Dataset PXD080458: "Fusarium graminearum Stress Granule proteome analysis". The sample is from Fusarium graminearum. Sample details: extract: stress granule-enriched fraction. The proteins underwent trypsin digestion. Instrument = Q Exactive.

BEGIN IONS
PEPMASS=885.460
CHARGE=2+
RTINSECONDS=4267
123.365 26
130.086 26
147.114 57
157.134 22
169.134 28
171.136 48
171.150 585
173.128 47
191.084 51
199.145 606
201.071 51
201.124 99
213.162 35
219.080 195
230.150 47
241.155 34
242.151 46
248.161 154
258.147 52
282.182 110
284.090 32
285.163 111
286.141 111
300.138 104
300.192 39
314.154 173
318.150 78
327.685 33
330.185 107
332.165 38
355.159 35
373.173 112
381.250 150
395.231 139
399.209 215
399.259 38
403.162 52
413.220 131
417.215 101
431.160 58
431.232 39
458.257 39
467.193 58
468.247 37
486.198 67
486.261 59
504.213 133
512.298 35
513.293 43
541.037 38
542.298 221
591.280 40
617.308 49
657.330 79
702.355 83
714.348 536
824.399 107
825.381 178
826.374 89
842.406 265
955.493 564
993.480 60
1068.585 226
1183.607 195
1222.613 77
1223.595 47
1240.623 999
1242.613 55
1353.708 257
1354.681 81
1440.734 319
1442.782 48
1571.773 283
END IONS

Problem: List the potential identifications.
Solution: VVMSLGDILQGDFFTK
Match probability: 0.99

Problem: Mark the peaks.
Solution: 130.086 y1-NH3+; 147.114 y1+; 171.150 a2+; 173.128 SL-CO internal; 191.084 MS-CO internal; 199.145 b2+; 201.071 MS-H2O internal; 201.124 SL internal; 219.080 MS internal; 230.150 y2-H2O+; 242.151 LQ internal; 248.161 y2+; 258.147 SLG internal; 286.141 LGD internal; 300.138 VMS-H2O internal; 314.154 MSL-H2O internal; 318.150 VMS internal; 330.185 b3+; 332.165 MSL internal; 373.173 SLGD internal; 395.231 y3+; 399.209 b4-H2O+; 417.215 b4+; 431.232 VMSL internal; 467.193 GDFF internal; 512.298 b5-H2O+; 542.298 y4+; 657.330 y5+; 702.355 b7+; 714.348 y6+; 824.399 y7-H2O+; 825.381 y7-NH3+; 842.406 y7+; 955.493 y8+; 1068.585 y9+; 1183.607 y10+; 1222.613 y11-H2O+; 1223.595 y11-NH3+; 1240.623 y11+; 1353.708 y12+; 1440.734 y13+; 1571.773 y14+

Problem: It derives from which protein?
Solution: Chromosome 1, complete genome (FGRAMPH1_01T06681, A0A1C3YIW5, Gibberella zeae), residues 77 to 92; the same sequence is also encoded elsewhere (other genes: 1).

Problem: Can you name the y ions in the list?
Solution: y1, y2, y3, y4, y5, y6, y7, y8, y9, y10, y11, y12, y13 and y14.